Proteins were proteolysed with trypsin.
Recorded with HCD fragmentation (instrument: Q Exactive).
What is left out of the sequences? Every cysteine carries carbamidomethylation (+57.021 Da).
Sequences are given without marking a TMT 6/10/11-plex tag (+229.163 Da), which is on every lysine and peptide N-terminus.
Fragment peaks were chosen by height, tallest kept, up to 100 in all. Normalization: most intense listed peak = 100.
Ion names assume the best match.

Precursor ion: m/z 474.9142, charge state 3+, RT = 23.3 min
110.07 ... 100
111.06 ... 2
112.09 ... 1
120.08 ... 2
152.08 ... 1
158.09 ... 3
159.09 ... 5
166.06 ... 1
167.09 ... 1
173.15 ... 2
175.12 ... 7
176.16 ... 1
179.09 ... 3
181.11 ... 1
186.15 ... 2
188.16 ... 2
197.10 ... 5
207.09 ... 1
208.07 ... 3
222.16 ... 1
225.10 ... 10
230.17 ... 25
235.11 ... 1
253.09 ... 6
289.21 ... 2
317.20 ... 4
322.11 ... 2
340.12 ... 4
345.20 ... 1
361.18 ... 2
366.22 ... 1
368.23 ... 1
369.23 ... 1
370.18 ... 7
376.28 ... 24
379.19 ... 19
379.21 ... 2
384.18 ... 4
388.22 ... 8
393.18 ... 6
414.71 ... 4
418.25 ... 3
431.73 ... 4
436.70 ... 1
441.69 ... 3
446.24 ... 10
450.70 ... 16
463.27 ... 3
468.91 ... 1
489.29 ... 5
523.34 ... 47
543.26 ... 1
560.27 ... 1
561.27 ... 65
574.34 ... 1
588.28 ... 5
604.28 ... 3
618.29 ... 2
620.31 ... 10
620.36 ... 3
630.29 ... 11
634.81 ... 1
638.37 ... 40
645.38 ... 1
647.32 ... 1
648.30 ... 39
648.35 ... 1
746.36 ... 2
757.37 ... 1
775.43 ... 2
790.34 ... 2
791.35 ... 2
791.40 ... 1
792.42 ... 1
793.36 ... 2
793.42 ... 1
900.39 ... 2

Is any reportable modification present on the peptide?
No modification to report.

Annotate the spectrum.
y_1 +K 376.28
y_2 +F 523.34
y_3 +D 638.37
y_4 +H 775.43
y_4^2 388.22
y_5^2 +S 431.73
b_1 +S 317.20
b_2 +E 446.24
b_3 +D 561.27
b_4 +S 648.30
b_5^2 +H 393.18
b_6 +D 900.39
b_6^2 450.70
y_3-H2O 620.36
y_4-H2O^2 379.21
b_3-H2O 543.26
b_4-H2O 630.29
b_5-H2O^2 384.18
b_6-H2O^2 441.69
a_1 289.21
a_2 418.25
a_4 620.31
p-H2O^3 468.91
internal SH-CO 197.10
internal SH-H2O 207.09
internal SH 225.10
internal HD 253.09
internal DSH-H2O 322.11
internal DSH 340.12
H immonium 110.07
F immonium 120.08
cleaved tag 230.17

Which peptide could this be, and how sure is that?
SEDSHDFK
Posterior probability: 99%
Alternatives: -

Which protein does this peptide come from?
LIM domain and actin-binding protein 1 (Lima1, F1LR10), residues 145 to 152; it is shared, with other genes numbering 1.

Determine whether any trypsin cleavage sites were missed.
The peptide contains none.

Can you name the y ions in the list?
y1, y2, y3, y4 and y5.